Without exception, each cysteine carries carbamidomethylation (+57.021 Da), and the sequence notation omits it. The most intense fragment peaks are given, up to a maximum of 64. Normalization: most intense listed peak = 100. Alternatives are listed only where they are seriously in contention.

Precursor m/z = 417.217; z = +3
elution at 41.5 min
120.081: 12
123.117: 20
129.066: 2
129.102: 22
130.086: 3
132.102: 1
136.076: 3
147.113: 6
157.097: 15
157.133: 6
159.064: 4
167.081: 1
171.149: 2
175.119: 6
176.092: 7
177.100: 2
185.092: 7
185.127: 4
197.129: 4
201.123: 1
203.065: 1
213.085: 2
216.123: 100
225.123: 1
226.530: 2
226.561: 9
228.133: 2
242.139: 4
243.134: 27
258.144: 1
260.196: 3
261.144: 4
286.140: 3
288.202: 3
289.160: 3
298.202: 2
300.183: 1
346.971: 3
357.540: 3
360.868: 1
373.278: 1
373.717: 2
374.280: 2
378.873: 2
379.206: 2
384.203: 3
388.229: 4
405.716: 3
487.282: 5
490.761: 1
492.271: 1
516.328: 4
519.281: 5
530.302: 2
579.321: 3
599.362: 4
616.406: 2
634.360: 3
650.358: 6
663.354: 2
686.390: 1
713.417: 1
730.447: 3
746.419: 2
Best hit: DPGGLFM[Oxidation]KVNR [highly likely]
Chemical formula: C54H88N16O16S
Monoisotopic mass: 1248.6285 Da
Intensity explained: 17%
Taxon: Fervidobacterium changbaicum
Precursor neutral mass: 1248.629 Da
Order not fixed by the main ion series: G4-L5
Fragment annotation: {"120.08": "F immonium", "185.09": "a2", "175.12": "y1", "487.28": "y9-CH4SO++", "519.28": "y9++", "599.36": "y5-CH4SO", "388.23": "y3", "516.33": "y4", "405.72": "y6++", "289.16": "y2", "379.21": "y10+++ iso1", "378.87": "y10+++", "373.72": "y6-CH4SO++", "213.09": "b2", "663.35": "y5", "490.76": "y8++"}

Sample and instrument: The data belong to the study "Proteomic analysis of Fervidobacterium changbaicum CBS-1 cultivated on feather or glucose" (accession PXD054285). The sample was prepared from Fervidobacterium changbaicum. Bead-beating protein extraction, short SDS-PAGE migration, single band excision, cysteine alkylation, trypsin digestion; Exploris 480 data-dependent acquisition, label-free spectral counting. Experimental condition: strain: CBS-1; genome: CP026721. Protease for the digest: trypsin. These spectra were measured on Orbitrap Exploris 480.